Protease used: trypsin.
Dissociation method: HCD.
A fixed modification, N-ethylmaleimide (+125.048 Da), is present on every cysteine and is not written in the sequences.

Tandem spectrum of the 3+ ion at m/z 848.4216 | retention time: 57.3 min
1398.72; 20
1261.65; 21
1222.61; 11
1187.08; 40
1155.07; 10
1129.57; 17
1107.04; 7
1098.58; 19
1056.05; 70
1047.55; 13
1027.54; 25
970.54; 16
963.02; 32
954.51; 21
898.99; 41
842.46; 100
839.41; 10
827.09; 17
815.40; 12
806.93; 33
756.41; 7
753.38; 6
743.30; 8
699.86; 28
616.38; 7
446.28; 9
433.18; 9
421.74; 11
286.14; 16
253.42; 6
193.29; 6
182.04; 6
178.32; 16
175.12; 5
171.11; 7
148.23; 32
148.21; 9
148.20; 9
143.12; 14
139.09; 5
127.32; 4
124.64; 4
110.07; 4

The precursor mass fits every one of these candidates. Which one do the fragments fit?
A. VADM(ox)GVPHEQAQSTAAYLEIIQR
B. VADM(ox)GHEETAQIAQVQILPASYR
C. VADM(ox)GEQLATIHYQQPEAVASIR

Chosen: C (VADM(ox)GEQLATIHYQQPEAVASIR).

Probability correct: 99%
Annotation:
* 175.12 = y1
* 446.28 = y4
* 616.38 = y6
* 421.74 = y8^2
* 970.54 = y9
* 1098.58 = y10
* 1261.65 = y11
* 1398.72 = y12
* 699.86 = y12^2
* 756.41 = y13^2
* 806.93 = y14^2
* 898.99 = y16^2
* 963.02 = y17^2
* 1027.54 = y18^2
* 1056.05 = y19^2
* 1129.57 = y20^2
* 753.38 = y20^3
* 1187.08 = y21^2
* 1222.61 = y22^2
* 815.40 = y22^3
* 171.11 = b2
* 286.14 = b3
* 433.18 = b4
* 954.51 = y17-NH3^2
* 1047.55 = y19-NH3^2
* 143.12 = a2
* 827.09 = p-CH4SO^3
* 110.07 = imm H